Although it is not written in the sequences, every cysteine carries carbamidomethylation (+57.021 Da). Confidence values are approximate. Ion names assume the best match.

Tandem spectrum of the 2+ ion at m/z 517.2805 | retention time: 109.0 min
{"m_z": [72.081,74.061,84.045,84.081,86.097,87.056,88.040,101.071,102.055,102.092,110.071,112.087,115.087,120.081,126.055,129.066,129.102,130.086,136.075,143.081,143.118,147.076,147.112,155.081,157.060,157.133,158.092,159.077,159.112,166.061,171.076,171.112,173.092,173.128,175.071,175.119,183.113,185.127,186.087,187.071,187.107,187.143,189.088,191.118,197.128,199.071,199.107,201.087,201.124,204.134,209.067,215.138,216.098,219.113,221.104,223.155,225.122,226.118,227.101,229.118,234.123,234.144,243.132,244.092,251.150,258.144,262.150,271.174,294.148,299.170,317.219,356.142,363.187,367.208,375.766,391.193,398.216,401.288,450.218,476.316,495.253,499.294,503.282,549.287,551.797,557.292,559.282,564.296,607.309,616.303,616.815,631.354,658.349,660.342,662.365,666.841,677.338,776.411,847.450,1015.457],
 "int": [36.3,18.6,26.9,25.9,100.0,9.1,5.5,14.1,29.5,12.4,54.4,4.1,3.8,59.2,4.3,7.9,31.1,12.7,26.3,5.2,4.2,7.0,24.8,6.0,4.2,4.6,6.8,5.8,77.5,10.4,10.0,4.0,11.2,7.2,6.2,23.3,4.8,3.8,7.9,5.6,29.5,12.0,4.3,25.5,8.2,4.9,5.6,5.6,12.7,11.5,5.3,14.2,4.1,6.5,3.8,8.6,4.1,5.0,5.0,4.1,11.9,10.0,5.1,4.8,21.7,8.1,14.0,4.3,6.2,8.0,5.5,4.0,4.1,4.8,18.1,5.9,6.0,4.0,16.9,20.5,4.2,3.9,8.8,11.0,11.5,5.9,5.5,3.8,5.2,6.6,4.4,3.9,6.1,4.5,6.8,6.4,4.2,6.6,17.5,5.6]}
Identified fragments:
72.081,Imm-V
84.045,Imm-E-H2O
84.081,Imm-K-NH3
86.097,Imm-L/I
87.056,Imm-N
102.055,Imm-E
129.102,y1-H2O+
130.086,y1-NH3+
147.112,y1+
159.112,a2+
187.107,b2+
234.144,y2+
258.144,b3+
299.170,internal-ANL
363.187,y3+
450.218,y4+
549.287,y5+
662.365,y6+
776.411,y7+
847.450,y8+
Proposed peptide: SVANLVSESK [99%]
Modifications: none; Chemical formula: C43H76N12O17; Calculated mass: 1032.5451 Da; Backbone bonds with an ion: 8 of 9; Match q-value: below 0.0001; Measured neutral mass: 1032.546 Da

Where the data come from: Taxonomy: Danio rerio. Experimental condition: material: whole brain homogenate. Proteins were cut into peptides with trypsin. Measured on Q Exactive.